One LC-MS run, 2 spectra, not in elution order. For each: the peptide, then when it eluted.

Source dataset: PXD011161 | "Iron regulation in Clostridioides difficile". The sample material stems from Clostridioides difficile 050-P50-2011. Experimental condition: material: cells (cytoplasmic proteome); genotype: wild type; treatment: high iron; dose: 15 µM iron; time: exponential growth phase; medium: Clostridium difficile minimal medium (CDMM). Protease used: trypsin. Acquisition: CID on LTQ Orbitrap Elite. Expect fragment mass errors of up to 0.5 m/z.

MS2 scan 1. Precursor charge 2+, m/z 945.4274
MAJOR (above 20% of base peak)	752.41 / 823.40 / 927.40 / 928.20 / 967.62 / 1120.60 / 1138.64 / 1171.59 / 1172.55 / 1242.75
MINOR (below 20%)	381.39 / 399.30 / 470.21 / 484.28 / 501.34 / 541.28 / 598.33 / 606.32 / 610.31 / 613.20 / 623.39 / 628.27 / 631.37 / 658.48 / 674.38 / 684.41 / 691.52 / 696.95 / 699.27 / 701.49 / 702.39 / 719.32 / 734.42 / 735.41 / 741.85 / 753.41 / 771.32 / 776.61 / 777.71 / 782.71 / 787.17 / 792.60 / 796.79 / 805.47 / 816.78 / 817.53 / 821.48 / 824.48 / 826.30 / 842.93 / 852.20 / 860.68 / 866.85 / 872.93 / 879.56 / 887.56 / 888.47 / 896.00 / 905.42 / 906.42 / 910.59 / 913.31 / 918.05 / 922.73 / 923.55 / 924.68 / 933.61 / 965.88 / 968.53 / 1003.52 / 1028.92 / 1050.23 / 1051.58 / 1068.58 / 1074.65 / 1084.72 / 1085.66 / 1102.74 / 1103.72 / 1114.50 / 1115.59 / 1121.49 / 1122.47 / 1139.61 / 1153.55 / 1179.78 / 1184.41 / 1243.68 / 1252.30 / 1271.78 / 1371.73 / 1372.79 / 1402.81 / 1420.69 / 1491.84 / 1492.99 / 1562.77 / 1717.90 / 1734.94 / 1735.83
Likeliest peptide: GLFSNEAGM(ox)GSAPNAAATAH (prob. 0.99)
Matched peaks: y4 399.30, y5 +A 470.21, y6 +A 541.28, y8 +PN 752.41, y9 +A 823.40, y10 +S 910.59, y11 +G 967.62, y12 +M(ox) 1114.50, y13 +G 1171.59, y14 +A 1242.75, y15 +E 1371.73, y18 2+ +FSN 860.68, b7 719.32, b8 +G 776.61, b9 +M(ox) 923.55, b12 +GSA 1138.64, b15 +PNA 1420.69, b16 +A 1491.84, b17 +A 1562.77, b19 +TA 1734.94, y4-H2O 381.39, y9-H2O 805.47, y13-H2O 1153.55, b5-H2O 501.34, b6-NH3 631.37, b7-H2O 701.49, b9-H2O 905.42, b9-NH3 906.42, b12-H2O 1120.60, b15-H2O 1402.81, b19-NH3 1717.90, a7 691.52, y8 isotope 753.41, y9 isotope 824.48, b9 isotope 924.68, y11 isotope 968.53, y12 isotope 1115.59, b12-H2O isotope 1121.49, b12 isotope 1139.61, y13 isotope 1172.55, y14 isotope 1243.68, y15 isotope 1372.79, b16 isotope 1492.99, b19 isotope 1735.83
tR = 44.3 min

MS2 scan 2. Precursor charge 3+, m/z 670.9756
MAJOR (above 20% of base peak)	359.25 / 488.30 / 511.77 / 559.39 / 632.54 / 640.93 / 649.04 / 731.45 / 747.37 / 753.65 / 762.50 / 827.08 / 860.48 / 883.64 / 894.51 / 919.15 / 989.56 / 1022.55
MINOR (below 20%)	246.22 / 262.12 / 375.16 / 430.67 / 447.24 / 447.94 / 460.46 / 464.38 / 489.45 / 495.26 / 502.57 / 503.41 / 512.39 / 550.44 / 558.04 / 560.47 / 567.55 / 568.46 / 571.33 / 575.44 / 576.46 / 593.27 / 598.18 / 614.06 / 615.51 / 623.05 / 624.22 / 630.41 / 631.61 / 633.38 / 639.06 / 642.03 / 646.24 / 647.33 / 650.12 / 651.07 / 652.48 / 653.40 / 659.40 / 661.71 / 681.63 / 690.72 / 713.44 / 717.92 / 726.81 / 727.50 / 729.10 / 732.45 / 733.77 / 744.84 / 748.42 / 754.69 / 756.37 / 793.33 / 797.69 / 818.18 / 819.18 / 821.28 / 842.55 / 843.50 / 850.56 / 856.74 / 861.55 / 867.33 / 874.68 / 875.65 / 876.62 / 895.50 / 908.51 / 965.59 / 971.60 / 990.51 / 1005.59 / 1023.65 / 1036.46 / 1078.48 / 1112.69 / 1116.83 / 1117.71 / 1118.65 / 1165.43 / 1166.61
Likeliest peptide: NM(ox)LLGSDLEQM(diox)GDAELAR (prob. 0.90)
Matched peaks: y2 +AR 246.22, y3 +L 359.25, y5 +AE 559.39, y7 +GD 731.45, y8 +M(diox) 894.51, y9 +Q 1022.55, y9 2+ 511.77, y10 2+ +E 576.46, y12 2+ +DL 690.72, y15 2+ +LGS 819.18, b2 +NM(ox) 262.12, b3 +L 375.16, b7 747.37, b8 +L 860.48, b9 +E 989.56, b9 2+ 495.26, b10 +Q 1117.71, b11 2+ +M(diox) 640.93, b13 2+ +GD 726.81, b15 2+ +AE 827.08, b16 2+ +L 883.64, b17 2+ +A 919.15, y7-H2O 713.44, b8-H2O 842.55, b16-H2O 2+ 874.68, y4 or b4 488.30, b14 2+ or y14 2+ 762.50, y5 isotope 560.47, y7 isotope 732.45, b7 isotope 748.42, b8 isotope 861.55, y8 isotope 895.50, b9 isotope 990.51, y9 isotope 1023.65, b10 isotope 1118.65
tR = 60.7 min